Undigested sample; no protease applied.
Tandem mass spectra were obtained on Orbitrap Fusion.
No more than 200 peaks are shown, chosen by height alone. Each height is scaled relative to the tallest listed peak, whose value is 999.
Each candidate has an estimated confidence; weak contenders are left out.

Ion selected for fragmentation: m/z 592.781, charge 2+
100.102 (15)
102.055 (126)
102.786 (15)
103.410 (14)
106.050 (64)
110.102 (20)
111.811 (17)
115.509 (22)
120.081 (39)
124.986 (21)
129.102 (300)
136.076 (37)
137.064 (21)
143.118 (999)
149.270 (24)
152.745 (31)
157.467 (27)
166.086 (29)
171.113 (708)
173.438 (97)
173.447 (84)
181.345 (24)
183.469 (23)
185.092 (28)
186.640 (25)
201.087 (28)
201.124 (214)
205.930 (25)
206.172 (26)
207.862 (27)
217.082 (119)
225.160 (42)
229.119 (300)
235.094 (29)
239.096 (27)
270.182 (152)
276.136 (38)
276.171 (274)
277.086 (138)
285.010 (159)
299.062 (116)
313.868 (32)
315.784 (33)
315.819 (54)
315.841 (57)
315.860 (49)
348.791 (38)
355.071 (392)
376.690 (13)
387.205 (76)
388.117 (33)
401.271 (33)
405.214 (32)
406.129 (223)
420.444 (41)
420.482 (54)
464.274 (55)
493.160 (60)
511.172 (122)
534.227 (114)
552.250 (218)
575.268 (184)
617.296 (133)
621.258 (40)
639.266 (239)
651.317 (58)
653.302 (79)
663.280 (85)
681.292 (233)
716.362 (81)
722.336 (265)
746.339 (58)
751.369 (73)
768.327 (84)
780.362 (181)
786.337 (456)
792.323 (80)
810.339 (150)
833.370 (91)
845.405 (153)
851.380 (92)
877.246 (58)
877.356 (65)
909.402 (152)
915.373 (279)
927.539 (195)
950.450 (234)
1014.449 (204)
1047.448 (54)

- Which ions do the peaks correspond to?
  y1 (106.050), y2 (235.094), y4 (511.172), y5 (639.266), y6 (786.337), y7 (915.373), y8 (1014.449), b2 (171.113), b3 (270.182), y2-H2O (217.082), y4-H2O (493.160), y5-CH4SO (575.268), y5-H2O (621.258), y6-CH4SO (722.336), y6-H2O (768.327), y7-CH4SO (851.380), y8-CH4SO (950.450), a2 (143.118), internal-EFK-H2O (387.205), internal-M(ox)EE-H2O (388.117), internal-EFK (405.214), internal-M(ox)EE (406.129), internal-KM(ox)EE (534.227), internal-EFKM(ox) (552.250), imm E (102.055), imm F (120.081)

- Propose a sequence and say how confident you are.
  AVVEFKM(ox)EES
Assignment confidence: 99%